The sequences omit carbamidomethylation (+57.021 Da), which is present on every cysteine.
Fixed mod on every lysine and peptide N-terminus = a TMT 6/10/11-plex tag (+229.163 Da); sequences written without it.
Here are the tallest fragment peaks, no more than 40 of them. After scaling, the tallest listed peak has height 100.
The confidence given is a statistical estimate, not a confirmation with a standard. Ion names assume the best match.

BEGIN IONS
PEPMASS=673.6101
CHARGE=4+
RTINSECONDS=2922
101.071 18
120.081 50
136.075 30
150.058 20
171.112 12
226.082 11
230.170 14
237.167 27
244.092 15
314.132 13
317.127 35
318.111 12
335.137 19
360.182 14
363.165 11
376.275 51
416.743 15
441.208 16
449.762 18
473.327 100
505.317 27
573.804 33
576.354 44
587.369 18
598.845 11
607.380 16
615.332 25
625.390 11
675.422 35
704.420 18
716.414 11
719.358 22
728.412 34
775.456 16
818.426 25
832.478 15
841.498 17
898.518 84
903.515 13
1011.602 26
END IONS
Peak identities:
m/z 120.081: Imm-F
m/z 230.170: intact tag
m/z 237.167: y2²⁺
m/z 314.132: PTD internal
m/z 376.275: y1
m/z 473.327: y2
m/z 587.369: y3
m/z 704.420: b4
m/z 716.414: y4
m/z 775.456: b5
m/z 832.478: b6
m/z 903.515: b7
ID: M[Oxidation]LTLAGANEFLNPTDAAENPK
Conf.: high, 90%
Other candidates: nothing close
Formula: C112[13C]8H193N27[15N]2O38S
Explained intensity: 35%
Cleavages seen: 8 of 20
Protein: Uncharacterized protein (DQK91_20850, A0A6P1ZBG6)
Protein positions: 10-30
Taxon: Oceanidesulfovibrio marinus
Precursor neutral mass: 2690.411 Da

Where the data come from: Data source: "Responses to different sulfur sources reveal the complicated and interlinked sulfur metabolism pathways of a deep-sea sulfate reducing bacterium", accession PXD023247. Sample origin: Oceanidesulfovibrio marinus. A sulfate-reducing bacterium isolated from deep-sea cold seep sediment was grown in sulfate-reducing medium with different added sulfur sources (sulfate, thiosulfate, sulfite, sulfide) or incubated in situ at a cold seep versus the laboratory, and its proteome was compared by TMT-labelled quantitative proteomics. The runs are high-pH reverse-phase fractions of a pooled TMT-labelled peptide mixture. Sample conditions: run type: fraction series; strain: CS1; material: cells. Proteolysis: trypsin. The measurements used Q Exactive Plus as the mass spectrometer and HCD for fragmentation.